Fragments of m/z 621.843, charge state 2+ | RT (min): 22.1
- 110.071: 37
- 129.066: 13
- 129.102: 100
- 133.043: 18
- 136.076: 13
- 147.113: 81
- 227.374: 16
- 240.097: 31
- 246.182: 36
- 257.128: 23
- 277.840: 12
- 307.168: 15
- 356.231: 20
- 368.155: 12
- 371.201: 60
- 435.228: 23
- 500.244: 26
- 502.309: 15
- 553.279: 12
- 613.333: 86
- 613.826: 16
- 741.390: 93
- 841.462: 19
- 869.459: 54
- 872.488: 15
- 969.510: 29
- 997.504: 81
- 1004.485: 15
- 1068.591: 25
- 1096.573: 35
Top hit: RVDELQQQVK
Estimated confidence: 99%
Mods: none
Calculated monoisotopic mass: 1241.6728 Da
Bond coverage: 7 of 9
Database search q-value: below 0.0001
Protein match: Golgin subfamily A member 5 (GOLGA5, Q8TBA6)
Residues: 406-415
Precursor neutral mass: 1241.671 Da
Stretches of unproven order: R1-D3
Ion assignments: y1-H2O at 129.102; b6 at 741.390; b5 at 613.333; y1 at 147.113; b8 at 997.504; b3 at 371.201; b7 at 869.459; y2 at 246.182; b9 at 1096.573; y8-H2O at 969.510; b4 at 500.244; b7(2+) at 435.228; y3-H2O at 356.231; b5(2+) at 307.168; y7 at 872.488

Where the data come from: The sample comes from Homo sapiens. Recorded for this sample: strain: ARPE-19; material: late endosomes; genotype: wild type. Digested with trypsin. Instrument used: Q Exactive HF.